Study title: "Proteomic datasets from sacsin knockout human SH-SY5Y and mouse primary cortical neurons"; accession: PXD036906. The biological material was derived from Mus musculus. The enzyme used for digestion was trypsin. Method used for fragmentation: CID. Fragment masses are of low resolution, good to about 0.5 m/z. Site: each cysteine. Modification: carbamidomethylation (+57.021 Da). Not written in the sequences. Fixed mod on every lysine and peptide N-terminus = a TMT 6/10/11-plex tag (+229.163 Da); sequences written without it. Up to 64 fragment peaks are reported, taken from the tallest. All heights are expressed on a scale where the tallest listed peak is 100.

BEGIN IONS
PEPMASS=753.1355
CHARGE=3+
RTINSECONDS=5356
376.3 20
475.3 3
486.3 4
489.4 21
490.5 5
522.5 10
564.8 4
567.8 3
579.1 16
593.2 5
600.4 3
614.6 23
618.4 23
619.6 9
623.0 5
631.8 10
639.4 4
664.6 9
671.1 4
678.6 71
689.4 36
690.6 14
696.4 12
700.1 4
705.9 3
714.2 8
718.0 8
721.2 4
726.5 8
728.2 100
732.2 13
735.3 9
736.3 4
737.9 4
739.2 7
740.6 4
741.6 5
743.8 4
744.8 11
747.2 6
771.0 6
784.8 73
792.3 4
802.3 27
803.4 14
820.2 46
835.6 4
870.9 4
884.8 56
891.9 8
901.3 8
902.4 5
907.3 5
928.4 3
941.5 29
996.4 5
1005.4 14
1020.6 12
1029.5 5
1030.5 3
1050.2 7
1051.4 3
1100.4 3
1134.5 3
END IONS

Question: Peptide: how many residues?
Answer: Residues: 14.

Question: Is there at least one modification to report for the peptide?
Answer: None to report.

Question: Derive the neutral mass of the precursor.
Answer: Applying (m/z − 1.00728) × 3 yields 2256.385 Da.

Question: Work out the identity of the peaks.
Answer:
| m/z | ion |
|---|---|
| 728.2 | b9++ |
| 678.6 | b8++ |
| 941.5 | b13++ |
| 802.3 | y5 |
| 376.3 | y1 |
| 803.4 | y5 isotope |
| 891.9 | b12++ |
| 835.6 | b11++ |
| 475.3 | y2 |

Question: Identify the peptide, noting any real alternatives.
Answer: MTPLQKAQVVDLVK
Estimated probability: 0.95

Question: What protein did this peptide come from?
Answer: Phospholipid-transporting ATPase FetA (Atp8b5, A3FIN4), residues 813 to 826.

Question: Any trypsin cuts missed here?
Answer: 1, located after K6.

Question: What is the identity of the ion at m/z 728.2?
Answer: That peak, m/z 728.2, is b9++: the first 9 residues (MTPLQKAQV), charge 2+.